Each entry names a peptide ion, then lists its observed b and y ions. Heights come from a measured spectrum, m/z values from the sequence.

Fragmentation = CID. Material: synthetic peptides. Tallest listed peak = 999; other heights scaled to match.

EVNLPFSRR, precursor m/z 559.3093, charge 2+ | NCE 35
175.119 ... 74 <y1> | 229.118 ... 29 <b2> | 283.164 ... 3 <y4²⁺> | 331.220 ... 5 <y2>
331.690 ... 129 <y5²⁺> | 343.161 ... 177 <b3> | 388.232 ... 128 <y6²⁺> | 418.252 ... 19 <y3>
445.254 ... 88 <y7²⁺> | 456.245 ... 33 <b4> | 472.253 ... 6 <b8²⁺> | 494.788 ... 999 <y8²⁺>
553.298 ... 4 <b5> | 565.320 ... 8 <y4> | 662.373 ... 243 <y5> | 700.366 ... 3 <b6>
775.457 ... 14 <y6> | 787.398 ... 3 <b7> | 889.500 ... 19 <y7> | 943.500 ... 117 <b8>
988.569 ... 1 <y8>

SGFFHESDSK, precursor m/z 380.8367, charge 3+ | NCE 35
145.061 ... 86 <b2> | 147.113 ... 6 <y1> | 175.090 ... 1 <y3²⁺> | 218.606 ... 1 <y4²⁺>
234.145 ... 340 <y2> | 283.127 ... 1 <y5²⁺> | 288.632 ... 21 <b5²⁺> | 292.129 ... 45 <b3>
349.172 ... 5 <y3> | 351.656 ... 57 <y6²⁺> | 353.153 ... 13 <b6²⁺> | 396.669 ... 2 <b7²⁺>
425.190 ... 248 <y7²⁺> | 436.204 ... 27 <y4> | 439.198 ... 5 <b4> | 454.183 ... 522 <b8²⁺>
497.699 ... 8 <b9²⁺> | 498.725 ... 999 <y8²⁺> | 527.235 ... 552 <y9²⁺> | 565.246 ... 33 <y5>
576.257 ... 7 <b5> | 702.305 ... 16 <y6> | 705.299 ... 3 <b6> | 792.331 ... 2 <b7>
849.374 ... 2 <y7> | 907.358 ... 2 <b8>

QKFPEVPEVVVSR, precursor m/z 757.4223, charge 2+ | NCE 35
257.161 ... 30 <b2> | 262.151 ... 22 <y2> | 361.219 ... 33 <y3> | 365.200 ... 19 <b6²⁺>
393.229 ... 9 <y7²⁺> | 404.229 ... 372 <b3> | 413.727 ... 3 <b7²⁺> | 460.288 ... 37 <y4>
478.248 ... 20 <b8²⁺> | 501.282 ... 28 <b4> | 507.285 ... 18 <y9²⁺> | 555.811 ... 73 <y10²⁺>
559.356 ... 29 <y5> | 577.316 ... 19 <b10²⁺> | 626.850 ... 194 <b11²⁺> | 629.346 ... 281 <y11²⁺>
630.325 ... 56 <b5> | 670.366 ... 34 <b12²⁺> | 688.399 ... 24 <y6> | 693.393 ... 165 <y12²⁺>
729.393 ... 261 <b6> | 785.452 ... 430 <y7> | 826.446 ... 25 <b7> | 884.520 ... 74 <y8>
955.488 ... 15 <b8> | 1013.563 ... 154 <y9> | 1054.557 ... 12 <b9> | 1110.615 ... 999 <y10>
1153.625 ... 27 <b10> | 1252.694 ... 67 <b11> | 1257.684 ... 322 <y11> | 1339.726 ... 31 <b12>
1385.779 ... 124 <y12>

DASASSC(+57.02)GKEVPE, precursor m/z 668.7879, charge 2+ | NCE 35
245.113 ... 433 <y2> | 274.103 ... 1 <b3> | 344.182 ... 7 <y3> | 345.140 ... 4 <b4>
432.173 ... 6 <b5> | 453.205 ... 2 <y8²⁺> | 473.224 ... 4 <y4> | 497.201 ... 7 <b10²⁺>
519.205 ... 3 <b6> | 532.240 ... 12 <y10²⁺> | 546.735 ... 27 <b11²⁺> | 575.756 ... 9 <y11²⁺>
595.261 ... 66 <b12²⁺> | 601.319 ... 7 <y5> | 611.274 ... 24 <y12²⁺> | 658.341 ... 6 <y6>
679.235 ... 2 <b7> | 736.257 ... 2 <b8> | 818.371 ... 9 <y7> | 864.352 ... 6 <b9>
905.403 ... 10 <y8> | 992.435 ... 10 <y9> | 993.394 ... 26 <b10> | 1063.472 ... 2 <y10>
1092.463 ... 999 <b11> | 1150.505 ... 1 <y11> | 1189.515 ... 2 <b12>